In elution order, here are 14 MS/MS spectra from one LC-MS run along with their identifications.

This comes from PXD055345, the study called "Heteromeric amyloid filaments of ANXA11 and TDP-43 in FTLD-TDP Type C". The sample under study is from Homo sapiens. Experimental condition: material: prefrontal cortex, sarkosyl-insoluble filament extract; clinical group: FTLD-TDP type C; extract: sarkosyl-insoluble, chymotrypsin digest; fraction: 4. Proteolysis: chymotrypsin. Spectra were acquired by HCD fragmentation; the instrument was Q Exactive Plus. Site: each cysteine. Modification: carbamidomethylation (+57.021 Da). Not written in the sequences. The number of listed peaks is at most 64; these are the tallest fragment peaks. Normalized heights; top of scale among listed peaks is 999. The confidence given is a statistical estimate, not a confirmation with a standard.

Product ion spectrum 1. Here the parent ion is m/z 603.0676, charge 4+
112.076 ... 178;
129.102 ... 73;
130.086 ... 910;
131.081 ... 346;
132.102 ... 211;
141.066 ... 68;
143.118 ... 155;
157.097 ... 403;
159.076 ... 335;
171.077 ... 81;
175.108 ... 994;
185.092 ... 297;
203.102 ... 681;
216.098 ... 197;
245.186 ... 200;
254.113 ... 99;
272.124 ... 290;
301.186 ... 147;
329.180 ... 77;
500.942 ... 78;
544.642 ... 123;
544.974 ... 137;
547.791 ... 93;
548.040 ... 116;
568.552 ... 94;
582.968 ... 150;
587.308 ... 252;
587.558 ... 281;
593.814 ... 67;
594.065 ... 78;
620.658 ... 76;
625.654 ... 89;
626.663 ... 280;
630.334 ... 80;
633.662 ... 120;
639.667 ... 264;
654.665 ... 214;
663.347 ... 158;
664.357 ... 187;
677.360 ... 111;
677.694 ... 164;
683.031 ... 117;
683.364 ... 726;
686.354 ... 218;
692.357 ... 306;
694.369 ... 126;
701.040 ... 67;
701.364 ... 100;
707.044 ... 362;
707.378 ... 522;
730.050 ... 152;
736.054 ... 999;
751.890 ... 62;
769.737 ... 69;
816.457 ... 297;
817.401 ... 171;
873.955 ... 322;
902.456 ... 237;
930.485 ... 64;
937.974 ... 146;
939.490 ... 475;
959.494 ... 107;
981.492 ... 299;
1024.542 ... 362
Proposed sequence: TTSAGIMDHEEARRKHTGGKIL isolated at M+1
Posterior probability: 0.90
Theoretical neutral mass: 2407.2390 Da
Taxon: Homo sapiens
Neutral mass: 2408.241 Da (M+1 peak)
Explained peaks:
132.10: y1 +L
245.19: y2 +I
816.46: y14++
544.64: y14+++
939.49: y16++ +MD
626.66: y16+++
664.36: y17+++ +I
1024.54: y18++ +G
683.36: y18+++
707.04: y19+++ +A
736.05: y20+++ +S
769.74: y21+++ +T
203.10: b2 +TT
930.49: y16-H2O++
185.09: b2-H2O
272.12: b3-H2O
175.11: a2
131.08: internal SA-CO
141.07: internal SA-H2O
159.08: internal SA
216.10: internal SAG
329.18: internal SAGI
544.97: y14+++ M+1
707.38: y19+++ M+1

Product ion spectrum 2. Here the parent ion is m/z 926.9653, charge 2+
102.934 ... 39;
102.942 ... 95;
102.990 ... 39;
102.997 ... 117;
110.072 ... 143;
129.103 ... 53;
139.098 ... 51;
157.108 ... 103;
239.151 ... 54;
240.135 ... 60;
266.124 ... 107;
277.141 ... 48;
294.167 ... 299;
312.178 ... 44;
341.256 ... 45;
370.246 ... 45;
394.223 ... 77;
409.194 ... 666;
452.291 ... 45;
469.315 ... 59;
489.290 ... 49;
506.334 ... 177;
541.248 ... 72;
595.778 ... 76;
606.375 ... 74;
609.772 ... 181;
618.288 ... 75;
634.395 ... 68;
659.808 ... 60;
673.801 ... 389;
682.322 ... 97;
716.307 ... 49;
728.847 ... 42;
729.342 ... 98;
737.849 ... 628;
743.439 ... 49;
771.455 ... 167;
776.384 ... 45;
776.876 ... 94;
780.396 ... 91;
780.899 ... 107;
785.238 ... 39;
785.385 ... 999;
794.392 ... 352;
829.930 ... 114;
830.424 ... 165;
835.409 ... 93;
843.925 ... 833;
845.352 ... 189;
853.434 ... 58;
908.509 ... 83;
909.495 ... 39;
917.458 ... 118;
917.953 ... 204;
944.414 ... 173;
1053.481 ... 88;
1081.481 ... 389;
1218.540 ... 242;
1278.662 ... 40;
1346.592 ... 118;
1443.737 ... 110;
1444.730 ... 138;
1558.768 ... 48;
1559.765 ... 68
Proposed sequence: RHDSGYEVHHQKLVF isolated at M+1
Posterior probability: 0.99
Theoretical neutral mass: 1850.9176 Da
Taxon: Homo sapiens
Neutral mass: 1851.916 Da (M+1 peak)
Explained peaks:
506.33: y4
634.40: y5 +Q
771.46: y6 +H
908.51: y7 +H
1443.74: y12
1558.77: y13 +D
294.17: b2 +RH
409.19: b3 +D
716.31: b6 +SGY
845.35: b7 +E
944.41: b8 +V
1081.48: b9 +H
541.25: b9++
1218.54: b10 +H
609.77: b10++
1346.59: b11 +Q
673.80: b11++
737.85: b12++ +K
794.39: b13++ +L
843.93: b14++ +V
277.14: b2-NH3
728.85: b12-H2O++
729.34: b12-NH3++
785.39: b13-H2O++
835.41: b14-NH3++
1053.48: a9
917.46: precursor-H2O++
917.95: precursor-NH3++
266.12: internal HQ
341.26: internal KLV
370.25: internal QKL
394.22: internal HQK
469.32: internal QKLV
110.07: immonium H
1444.73: y12 M+1
1559.77: y13 M+1

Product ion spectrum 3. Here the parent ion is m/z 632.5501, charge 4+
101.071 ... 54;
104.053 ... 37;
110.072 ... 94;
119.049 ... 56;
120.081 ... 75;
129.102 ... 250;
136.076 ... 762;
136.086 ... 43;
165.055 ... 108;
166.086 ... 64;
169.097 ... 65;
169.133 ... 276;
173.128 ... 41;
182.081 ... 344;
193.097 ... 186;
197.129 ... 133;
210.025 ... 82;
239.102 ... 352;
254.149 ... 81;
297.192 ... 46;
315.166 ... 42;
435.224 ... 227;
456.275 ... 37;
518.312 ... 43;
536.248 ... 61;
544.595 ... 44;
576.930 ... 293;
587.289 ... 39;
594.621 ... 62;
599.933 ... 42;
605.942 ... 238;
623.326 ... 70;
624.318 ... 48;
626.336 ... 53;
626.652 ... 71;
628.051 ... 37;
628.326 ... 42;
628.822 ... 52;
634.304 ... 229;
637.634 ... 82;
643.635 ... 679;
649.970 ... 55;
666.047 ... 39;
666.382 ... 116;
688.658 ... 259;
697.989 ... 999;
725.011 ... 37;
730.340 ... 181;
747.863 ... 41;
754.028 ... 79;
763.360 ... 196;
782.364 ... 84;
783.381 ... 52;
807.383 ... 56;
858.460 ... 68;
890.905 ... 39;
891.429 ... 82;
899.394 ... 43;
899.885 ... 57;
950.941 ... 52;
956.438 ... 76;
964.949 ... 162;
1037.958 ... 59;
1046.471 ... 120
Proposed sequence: SGPGGGSRGRSDRGSGQGDSLYPVGY isolated at M+1
Posterior probability: 0.90
Theoretical neutral mass: 2525.1643 Da
Taxon: Homo sapiens
Neutral mass: 2526.171 Da (M+1 peak)
Explained peaks:
182.08: y1 +Y
239.10: y2 +G
435.22: y4 +PV
536.25: b12++
807.38: b18++
576.93: b19+++ +D
605.94: b20+++ +S
964.95: b21++ +L
643.64: b21+++
1046.47: b22++ +Y
697.99: b22+++
730.34: b23+++ +P
763.36: b24+++ +V
782.36: b25+++ +G
634.30: b14-NH3++
899.39: b20-H2O++
899.89: b20-NH3++
956.44: b21-NH3++
1037.96: b22-NH3++
169.13: internal PV-CO
197.13: internal PV
254.15: internal PVG
101.07: immonium Q
136.08: immonium Y

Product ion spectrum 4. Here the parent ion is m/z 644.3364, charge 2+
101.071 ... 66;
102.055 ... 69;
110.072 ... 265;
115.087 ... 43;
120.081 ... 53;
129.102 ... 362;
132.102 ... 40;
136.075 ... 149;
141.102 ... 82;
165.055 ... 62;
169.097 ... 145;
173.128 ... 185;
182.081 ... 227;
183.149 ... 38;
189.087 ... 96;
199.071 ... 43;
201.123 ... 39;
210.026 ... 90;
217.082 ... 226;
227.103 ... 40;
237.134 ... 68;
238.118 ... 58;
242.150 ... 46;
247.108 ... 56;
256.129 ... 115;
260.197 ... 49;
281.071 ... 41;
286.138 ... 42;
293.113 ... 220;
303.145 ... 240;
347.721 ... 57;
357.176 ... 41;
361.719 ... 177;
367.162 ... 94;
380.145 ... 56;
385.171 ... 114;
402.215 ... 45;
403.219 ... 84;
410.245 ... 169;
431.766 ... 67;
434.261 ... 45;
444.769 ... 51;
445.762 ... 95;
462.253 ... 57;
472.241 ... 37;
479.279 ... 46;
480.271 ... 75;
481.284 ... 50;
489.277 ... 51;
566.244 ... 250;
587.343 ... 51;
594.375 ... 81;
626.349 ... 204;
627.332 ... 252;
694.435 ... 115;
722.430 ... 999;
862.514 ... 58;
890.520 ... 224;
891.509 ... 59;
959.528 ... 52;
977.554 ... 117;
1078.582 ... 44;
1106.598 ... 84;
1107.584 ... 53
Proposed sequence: PLRNLQPASEY
Posterior probability: 0.99
Theoretical neutral mass: 1286.6619 Da
Precursor mass error: -2.8 ppm
Taxon: Homo sapiens
Neutral mass: 1286.658 Da
Explained peaks:
182.08: y1 +Y
566.24: y5
481.28: b4
594.38: b5 +L
722.43: b6 +Q
361.72: b6++
410.25: b7++ +P
890.52: b8 +A
445.76: b8++
977.55: b9 +S
489.28: b9++
1106.60: b10 +E
293.11: y2-H2O
380.15: y3-H2O
959.53: b9-H2O
480.27: b9-H2O++
183.15: a2
694.44: a6
141.10: internal PA-CO
169.10: internal PA
189.09: internal SE-CO
199.07: internal SE-H2O
217.08: internal SE
238.12: internal PAS-H2O
242.15: internal LQ
256.13: internal PAS
385.17: internal PASE
101.07: immonium Q
102.06: immonium E
136.08: immonium Y

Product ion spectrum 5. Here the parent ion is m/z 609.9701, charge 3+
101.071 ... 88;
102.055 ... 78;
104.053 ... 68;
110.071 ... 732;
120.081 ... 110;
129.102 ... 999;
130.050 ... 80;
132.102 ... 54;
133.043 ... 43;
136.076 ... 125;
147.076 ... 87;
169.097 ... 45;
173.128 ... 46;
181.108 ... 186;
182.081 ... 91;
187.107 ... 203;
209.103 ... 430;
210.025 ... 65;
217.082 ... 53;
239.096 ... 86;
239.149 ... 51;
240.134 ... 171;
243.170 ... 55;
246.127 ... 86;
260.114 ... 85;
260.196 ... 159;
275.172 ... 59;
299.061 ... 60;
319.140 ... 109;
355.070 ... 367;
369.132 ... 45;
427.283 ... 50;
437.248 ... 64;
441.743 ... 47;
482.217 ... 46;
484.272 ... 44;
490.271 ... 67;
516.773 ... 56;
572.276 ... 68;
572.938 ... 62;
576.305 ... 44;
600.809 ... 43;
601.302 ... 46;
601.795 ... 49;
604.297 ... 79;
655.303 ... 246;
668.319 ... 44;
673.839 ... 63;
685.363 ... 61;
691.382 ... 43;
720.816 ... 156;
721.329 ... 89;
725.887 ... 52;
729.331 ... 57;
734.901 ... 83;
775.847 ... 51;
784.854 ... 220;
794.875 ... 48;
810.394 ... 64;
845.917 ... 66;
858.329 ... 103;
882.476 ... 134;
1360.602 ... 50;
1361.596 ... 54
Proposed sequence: HACIGGTNVRNEMQKL
Posterior probability: 0.99
Theoretical neutral mass: 1826.8880 Da
Precursor mass error: +0.3 ppm
Taxon: Homo sapiens
Neutral mass: 1826.888 Da
Explained peaks:
132.10: y1 +L
260.20: y2 +K
673.84: y12++
810.39: y14++ +CI
845.92: y15++ +A
209.10: b2 +HA
369.13: b3 +C
482.22: b4 +I
655.30: b12++
720.82: b13++ +M
784.85: b14++ +Q
243.17: y2-NH3
775.85: b14-H2O++
181.11: a2
604.30: precursor-NH3+++
101.07: immonium Q
102.06: immonium E
104.05: immonium M
110.07: immonium H
133.04: immonium C(cam)

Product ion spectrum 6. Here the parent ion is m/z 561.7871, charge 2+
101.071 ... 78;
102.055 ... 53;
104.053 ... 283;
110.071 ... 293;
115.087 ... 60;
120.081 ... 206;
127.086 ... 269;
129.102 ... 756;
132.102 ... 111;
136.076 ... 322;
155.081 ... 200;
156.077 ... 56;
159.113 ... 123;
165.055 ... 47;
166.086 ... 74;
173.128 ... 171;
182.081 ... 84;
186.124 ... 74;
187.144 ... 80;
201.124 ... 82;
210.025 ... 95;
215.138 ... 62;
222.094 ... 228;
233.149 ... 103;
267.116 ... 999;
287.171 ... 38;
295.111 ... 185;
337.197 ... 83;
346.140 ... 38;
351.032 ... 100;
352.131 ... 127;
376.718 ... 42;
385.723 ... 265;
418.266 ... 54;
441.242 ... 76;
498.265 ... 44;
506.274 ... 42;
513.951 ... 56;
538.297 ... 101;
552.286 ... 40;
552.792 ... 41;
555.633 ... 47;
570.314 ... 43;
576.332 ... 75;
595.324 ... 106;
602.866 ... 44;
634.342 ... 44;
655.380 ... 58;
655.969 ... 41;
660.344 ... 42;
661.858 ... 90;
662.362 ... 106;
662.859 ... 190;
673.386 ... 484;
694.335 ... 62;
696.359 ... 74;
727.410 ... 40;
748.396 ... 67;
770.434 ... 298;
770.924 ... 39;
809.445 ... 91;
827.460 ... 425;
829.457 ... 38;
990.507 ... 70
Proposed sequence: MYGPPGTGKTL isolated at M+1
Posterior probability: 0.99
Theoretical neutral mass: 1120.5587 Da
Neutral mass: 1121.560 Da (M+1 peak)
Explained peaks:
132.10: y1 +L
233.15: y2 +T
418.27: y4 +GK
576.33: y6 +GT
673.39: y7 +P
337.20: y7++
770.43: y8 +P
385.72: y8++
827.46: y9 +G
295.11: b2 +MY
352.13: b3 +G
215.14: y2-H2O
655.38: y7-H2O
376.72: y8-H2O++
809.45: y9-H2O
267.12: a2
552.29: precursor-H2O++
127.09: internal GP-CO
155.08: internal GP
186.12: internal GK
287.17: internal TGK
441.24: internal PGTGK
538.30: internal PPGTGK
104.05: immonium M
136.08: immonium Y
552.79: precursor-H2O++ M+1

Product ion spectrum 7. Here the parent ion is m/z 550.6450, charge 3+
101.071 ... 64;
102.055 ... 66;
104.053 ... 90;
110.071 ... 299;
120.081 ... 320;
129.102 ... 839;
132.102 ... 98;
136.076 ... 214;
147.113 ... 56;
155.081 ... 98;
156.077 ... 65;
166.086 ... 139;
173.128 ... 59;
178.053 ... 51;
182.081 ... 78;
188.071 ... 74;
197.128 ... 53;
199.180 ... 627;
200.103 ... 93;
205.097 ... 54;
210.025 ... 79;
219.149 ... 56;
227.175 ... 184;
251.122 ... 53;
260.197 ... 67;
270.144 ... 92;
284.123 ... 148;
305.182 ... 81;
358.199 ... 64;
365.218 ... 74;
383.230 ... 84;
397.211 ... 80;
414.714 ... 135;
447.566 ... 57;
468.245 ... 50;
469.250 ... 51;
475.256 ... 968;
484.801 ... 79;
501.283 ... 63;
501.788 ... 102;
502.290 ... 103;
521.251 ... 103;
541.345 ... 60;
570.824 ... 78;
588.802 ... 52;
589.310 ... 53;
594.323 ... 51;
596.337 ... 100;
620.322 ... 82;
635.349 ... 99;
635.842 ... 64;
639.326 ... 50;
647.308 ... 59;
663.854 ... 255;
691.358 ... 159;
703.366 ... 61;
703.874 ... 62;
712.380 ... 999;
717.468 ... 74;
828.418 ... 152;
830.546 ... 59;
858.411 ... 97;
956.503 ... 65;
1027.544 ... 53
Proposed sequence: LLPGELAKHAVSEGTK
Posterior probability: 0.99
Theoretical neutral mass: 1648.9148 Da
Precursor mass error: -1.0 ppm
Neutral mass: 1648.913 Da
Explained peaks:
147.11: y1 +K
305.18: y3 +GT
521.25: y5 +SE
620.32: y6 +V
691.36: y7 +A
828.42: y8 +H
414.71: y8++
956.50: y9 +K
1027.54: y10 +A
570.82: y11++ +L
635.35: y12++ +E
663.85: y13++ +G
712.38: y14++ +P
475.26: y14+++
227.18: b2 +LL
129.10: y1-H2O
703.37: y14-H2O++
703.87: y14-NH3++
199.18: a2
284.12: internal PGE
468.25: internal PGELA
596.34: internal PGELAK
102.06: immonium E
110.07: immonium H

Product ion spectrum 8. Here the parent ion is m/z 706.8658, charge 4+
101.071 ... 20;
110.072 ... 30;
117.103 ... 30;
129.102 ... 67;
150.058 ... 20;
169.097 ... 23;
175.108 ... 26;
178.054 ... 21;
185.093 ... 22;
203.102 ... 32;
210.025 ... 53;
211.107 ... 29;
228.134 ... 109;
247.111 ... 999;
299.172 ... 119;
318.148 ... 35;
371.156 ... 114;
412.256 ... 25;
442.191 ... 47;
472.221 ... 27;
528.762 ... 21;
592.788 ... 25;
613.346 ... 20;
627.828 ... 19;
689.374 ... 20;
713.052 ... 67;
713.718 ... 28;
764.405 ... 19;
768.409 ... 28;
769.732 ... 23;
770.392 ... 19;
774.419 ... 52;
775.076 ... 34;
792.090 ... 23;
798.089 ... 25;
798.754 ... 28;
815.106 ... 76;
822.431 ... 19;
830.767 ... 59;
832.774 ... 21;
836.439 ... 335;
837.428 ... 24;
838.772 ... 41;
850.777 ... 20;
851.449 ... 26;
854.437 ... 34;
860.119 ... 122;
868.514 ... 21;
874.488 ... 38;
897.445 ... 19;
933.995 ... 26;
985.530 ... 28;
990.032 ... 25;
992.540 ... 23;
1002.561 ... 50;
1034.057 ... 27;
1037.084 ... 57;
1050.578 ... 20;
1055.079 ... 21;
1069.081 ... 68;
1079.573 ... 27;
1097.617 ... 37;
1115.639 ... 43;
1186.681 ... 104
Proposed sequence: TTM[Oxidation]EKAGAHLQGGAKRVIISAPSADAPM
Posterior probability: 0.90
Theoretical neutral mass: 2823.4371 Da
Precursor mass error: -1.1 ppm
Taxon: Homo sapiens
Neutral mass: 2823.434 Da
Explained peaks:
150.06: y1 +M
247.11: y2 +P
318.15: y3 +A
203.10: b2 +TT
472.22: b9++
528.76: b10++ +L
592.79: b11++ +Q
990.03: b19++
689.37: b20+++ +S
1069.08: b21++ +A
713.05: b21+++
774.42: b23+++ +PS
798.09: b24+++ +A
836.44: b25+++ +D
860.12: b26+++ +A
185.09: b2-H2O
175.11: a2
169.10: internal AP
299.17: internal LQG
371.16: internal PSAD
442.19: internal PSADA
101.07: immonium Q
110.07: immonium H

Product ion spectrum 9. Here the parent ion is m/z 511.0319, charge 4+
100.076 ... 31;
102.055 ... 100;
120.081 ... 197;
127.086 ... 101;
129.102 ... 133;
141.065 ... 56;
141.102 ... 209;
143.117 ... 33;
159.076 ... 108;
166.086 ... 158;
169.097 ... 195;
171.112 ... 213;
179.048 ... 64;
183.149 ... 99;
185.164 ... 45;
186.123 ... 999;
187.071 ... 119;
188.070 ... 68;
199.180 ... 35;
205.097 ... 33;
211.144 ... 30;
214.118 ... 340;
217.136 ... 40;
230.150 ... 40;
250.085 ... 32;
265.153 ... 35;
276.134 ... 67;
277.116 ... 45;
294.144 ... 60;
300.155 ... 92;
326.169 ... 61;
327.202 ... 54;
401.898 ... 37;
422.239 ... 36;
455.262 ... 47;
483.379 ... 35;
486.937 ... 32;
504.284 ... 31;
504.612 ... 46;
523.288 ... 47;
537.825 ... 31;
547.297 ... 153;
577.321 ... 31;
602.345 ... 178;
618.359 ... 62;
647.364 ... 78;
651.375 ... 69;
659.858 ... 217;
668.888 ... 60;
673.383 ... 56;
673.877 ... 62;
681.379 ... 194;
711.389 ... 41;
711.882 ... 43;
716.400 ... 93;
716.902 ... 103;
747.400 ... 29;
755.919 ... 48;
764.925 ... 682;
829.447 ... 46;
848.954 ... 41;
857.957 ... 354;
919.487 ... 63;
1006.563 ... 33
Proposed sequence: NVIGEPIDERGPIKTKQF
Posterior probability: 0.99
Theoretical neutral mass: 2040.1004 Da
Precursor mass error: -0.9 ppm
Taxon: Homo sapiens
Neutral mass: 2040.098 Da
Explained peaks:
166.09: y1 +F
294.14: y2 +Q
422.24: y3 +K
523.29: y4 +T
651.38: y5 +K
537.83: y9++
602.35: y10++ +E
401.90: y10+++
659.86: y11++ +D
716.40: y12++ +I
764.93: y13++ +P
829.45: y14++ +E
857.96: y15++ +G
214.12: b2 +NV
327.20: b3 +I
276.13: y2-H2O
277.12: y2-NH3
755.92: y13-H2O++
848.95: y15-H2O++
186.12: a2
143.12: internal IG-CO
159.08: internal GE-CO
171.11: internal IG
183.15: internal PI-CO
187.07: internal GE
211.14: internal PI
230.15: internal KT
300.16: internal IGE
326.17: internal PID
102.06: immonium E
120.08: immonium F
716.90: y12++ M+1

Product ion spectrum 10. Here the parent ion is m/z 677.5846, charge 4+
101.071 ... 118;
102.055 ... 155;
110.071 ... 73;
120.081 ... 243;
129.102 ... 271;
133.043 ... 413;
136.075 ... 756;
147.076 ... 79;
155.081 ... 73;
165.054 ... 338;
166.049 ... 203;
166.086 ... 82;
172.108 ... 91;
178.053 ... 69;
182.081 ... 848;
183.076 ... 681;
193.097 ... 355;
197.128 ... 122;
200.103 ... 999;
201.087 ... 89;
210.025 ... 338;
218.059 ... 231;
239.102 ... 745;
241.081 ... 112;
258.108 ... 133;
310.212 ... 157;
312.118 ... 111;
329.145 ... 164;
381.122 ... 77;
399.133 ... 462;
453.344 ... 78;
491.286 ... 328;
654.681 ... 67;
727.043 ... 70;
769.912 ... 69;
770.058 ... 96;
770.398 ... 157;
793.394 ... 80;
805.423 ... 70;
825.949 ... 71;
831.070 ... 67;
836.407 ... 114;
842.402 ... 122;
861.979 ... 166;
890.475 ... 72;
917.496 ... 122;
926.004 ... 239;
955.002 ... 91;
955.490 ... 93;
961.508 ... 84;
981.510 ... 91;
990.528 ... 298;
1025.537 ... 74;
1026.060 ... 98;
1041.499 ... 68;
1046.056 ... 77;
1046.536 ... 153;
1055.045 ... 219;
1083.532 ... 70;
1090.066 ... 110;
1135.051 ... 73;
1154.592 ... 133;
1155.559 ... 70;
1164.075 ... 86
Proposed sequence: AQEAEAARVDLQKKAQALQEECGY isolated at M+1
Posterior probability: 0.98
Theoretical neutral mass: 2705.3079 Da
Taxon: Homo sapiens
Neutral mass: 2706.309 Da (M+1 peak)
Explained peaks:
182.08: y1 +Y
239.10: y2 +G
399.13: y3 +C
793.39: y21+++
836.41: y22+++ +E
200.10: b2 +AQ
329.15: b3 +E
1041.50: b10
1154.59: b11 +L
769.91: b14++ +QKK
805.42: b15++ +A
961.51: b18++ +QAL
1025.54: b19++ +Q
1090.07: b20++ +E
727.04: b20+++
770.06: b21+++ +E
842.40: b23+++ +CG
381.12: y3-H2O
183.08: b2-NH3
312.12: b3-NH3
172.11: a2
201.09: internal EA
218.06: internal CG
258.11: internal QE
101.07: immonium Q
102.06: immonium E
133.04: immonium C(cam)
136.08: immonium Y
770.40: b21+++ M+1

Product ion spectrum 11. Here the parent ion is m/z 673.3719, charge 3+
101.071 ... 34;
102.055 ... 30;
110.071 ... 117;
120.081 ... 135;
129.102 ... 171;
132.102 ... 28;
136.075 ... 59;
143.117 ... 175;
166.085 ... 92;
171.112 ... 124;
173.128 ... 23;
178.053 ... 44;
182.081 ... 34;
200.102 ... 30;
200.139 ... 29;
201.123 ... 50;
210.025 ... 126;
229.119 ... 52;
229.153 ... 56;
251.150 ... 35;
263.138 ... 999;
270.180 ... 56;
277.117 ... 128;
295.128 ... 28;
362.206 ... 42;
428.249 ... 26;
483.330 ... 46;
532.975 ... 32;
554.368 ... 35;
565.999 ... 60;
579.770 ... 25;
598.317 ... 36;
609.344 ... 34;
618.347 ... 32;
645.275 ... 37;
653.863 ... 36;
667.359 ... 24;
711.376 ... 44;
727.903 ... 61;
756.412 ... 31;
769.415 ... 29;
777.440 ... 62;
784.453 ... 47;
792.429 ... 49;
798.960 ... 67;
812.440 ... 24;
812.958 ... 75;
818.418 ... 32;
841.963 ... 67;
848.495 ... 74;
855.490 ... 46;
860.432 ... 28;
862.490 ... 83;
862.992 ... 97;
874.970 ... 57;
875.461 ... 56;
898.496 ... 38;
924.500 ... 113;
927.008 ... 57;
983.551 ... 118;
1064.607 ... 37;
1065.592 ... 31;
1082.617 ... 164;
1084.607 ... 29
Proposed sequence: AVVIVDDRGRSTGKGIVEF
Posterior probability: 0.99
Theoretical neutral mass: 2017.0956 Da
Precursor mass error: -0.9 ppm
Taxon: Homo sapiens
Neutral mass: 2017.094 Da
Explained peaks:
166.09: y1 +F
295.13: y2 +E
653.86: y12++
711.38: y13++ +D
818.42: y15++ +VD
874.97: y16++ +I
924.50: y17++ +V
171.11: b2 +AV
270.18: b3 +V
727.90: b14++
756.41: b15++ +G
812.96: b16++ +I
862.49: b17++ +V
927.01: b18++ +E
277.12: y2-H2O
143.12: a2
667.36: precursor-H2O+++
102.06: immonium E
120.08: immonium F
862.99: b17++ M+1

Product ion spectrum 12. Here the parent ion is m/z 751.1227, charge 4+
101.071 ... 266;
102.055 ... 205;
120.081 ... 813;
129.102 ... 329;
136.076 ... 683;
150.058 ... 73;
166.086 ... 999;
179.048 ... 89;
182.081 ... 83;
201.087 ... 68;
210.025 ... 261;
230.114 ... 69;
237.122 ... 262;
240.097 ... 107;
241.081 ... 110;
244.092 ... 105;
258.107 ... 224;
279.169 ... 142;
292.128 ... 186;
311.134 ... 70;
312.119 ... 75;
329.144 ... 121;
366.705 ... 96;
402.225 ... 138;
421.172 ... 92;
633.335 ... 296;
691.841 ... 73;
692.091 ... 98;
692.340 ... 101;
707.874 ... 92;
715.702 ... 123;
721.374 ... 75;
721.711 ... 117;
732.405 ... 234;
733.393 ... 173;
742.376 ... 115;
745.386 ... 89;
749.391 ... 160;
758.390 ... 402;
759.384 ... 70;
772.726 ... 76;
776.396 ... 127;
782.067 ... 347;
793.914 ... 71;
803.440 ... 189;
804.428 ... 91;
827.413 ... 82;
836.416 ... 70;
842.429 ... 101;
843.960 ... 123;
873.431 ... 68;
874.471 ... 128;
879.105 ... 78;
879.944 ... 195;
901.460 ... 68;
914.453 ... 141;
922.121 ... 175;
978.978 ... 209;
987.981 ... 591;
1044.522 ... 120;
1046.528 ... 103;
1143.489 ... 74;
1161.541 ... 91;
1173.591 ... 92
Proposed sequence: RYLAEVAAGDDKKGIVDQSQQAYQEAF isolated at M+1
Posterior probability: 0.98
Theoretical neutral mass: 2999.4625 Da
Taxon: Homo sapiens
Neutral mass: 3000.462 Da (M+1 peak)
Explained peaks:
166.09: y1 +F
237.12: y2 +A
633.34: b5
732.41: b6 +V
366.71: b6++
803.44: b7 +A
402.23: b7++
874.47: b8 +A
1046.53: b10 +GD
1161.54: b11 +D
843.96: b16++
901.46: b17++ +D
715.70: b20+++ +QSQ
758.39: b21+++ +Q
782.07: b22+++ +A
836.42: b23+++ +Y
879.11: b24+++ +Q
922.12: b25+++ +E
201.09: internal AE
230.11: internal QE-CO
240.10: internal QE-H2O
244.09: internal DQ
258.11: internal QE
292.13: internal YQ
311.13: internal QEA-H2O
329.14: internal QEA
421.17: internal YQE
101.07: immonium Q
102.06: immonium E
120.08: immonium F
136.08: immonium Y

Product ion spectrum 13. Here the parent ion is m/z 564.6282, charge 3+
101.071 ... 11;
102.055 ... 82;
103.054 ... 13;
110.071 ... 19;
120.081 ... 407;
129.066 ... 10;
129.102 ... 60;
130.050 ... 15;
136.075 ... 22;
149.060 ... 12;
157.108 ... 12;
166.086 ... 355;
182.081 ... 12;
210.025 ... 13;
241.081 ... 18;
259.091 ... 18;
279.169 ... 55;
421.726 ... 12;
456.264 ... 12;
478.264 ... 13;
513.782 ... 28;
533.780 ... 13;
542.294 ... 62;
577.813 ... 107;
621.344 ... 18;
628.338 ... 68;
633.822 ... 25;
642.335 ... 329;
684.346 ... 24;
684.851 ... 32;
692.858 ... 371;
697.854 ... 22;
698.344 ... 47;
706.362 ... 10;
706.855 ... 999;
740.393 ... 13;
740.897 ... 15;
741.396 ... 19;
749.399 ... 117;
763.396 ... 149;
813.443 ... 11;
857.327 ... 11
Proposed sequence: RMAVRNNLAGAEELF isolated at M+1
Posterior probability: 0.99
Theoretical neutral mass: 1689.8621 Da
Taxon: Homo sapiens
Neutral mass: 1690.863 Da (M+1 peak)
Explained peaks:
166.09: y1 +F
279.17: y2 +L
421.73: b7++
478.26: b8++ +L
513.78: b9++ +A
542.29: b10++ +G
577.81: b11++ +A
642.34: b12++ +E
706.86: b13++ +E
763.40: b14++ +L
533.78: b10-NH3++
633.82: b12-NH3++
697.85: b13-H2O++
698.34: b13-NH3++
101.07: internal AG-CO
129.07: internal AG
241.08: internal EE-H2O
259.09: internal EE
102.06: immonium E
120.08: immonium F

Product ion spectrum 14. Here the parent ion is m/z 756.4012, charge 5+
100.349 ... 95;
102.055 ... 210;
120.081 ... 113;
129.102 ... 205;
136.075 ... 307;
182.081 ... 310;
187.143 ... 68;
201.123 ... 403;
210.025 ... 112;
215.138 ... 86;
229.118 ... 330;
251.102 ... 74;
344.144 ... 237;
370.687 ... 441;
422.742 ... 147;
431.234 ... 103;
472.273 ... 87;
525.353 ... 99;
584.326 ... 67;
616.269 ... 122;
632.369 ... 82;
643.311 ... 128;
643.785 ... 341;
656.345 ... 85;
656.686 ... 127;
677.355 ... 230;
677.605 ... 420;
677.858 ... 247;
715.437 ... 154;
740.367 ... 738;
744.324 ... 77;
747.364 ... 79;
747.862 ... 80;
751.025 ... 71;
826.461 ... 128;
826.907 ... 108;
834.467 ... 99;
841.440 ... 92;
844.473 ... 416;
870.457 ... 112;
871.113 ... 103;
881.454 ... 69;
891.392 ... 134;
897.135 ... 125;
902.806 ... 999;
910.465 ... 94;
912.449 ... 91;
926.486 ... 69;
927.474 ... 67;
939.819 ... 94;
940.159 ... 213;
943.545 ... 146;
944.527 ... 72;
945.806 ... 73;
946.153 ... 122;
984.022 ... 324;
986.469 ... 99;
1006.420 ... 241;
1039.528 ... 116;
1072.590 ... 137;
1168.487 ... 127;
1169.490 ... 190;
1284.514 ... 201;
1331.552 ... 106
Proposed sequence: TGKTITLEVEPSDTIENVKAKIQDKEGIPPDQQR
Posterior probability: 0.90
Theoretical neutral mass: 3776.9796 Da
Precursor mass error: -2.6 ppm
Neutral mass: 3776.970 Da
Explained peaks:
431.23: y3 +QQR
643.31: y5 +PD
740.37: y6 +P
370.69: y6++
910.47: y8 +GI
1039.53: y9 +E
841.44: y22+++
870.46: y23+++ +S
902.81: y24+++ +P
945.81: y25+++ +E
715.44: b7
844.47: b8 +E
422.74: b8++
943.55: b9 +V
472.27: b9++
1072.59: b10 +E
826.46: b8-H2O
677.36: b13-H2O++
102.06: immonium E
677.86: b13-H2O++ M+1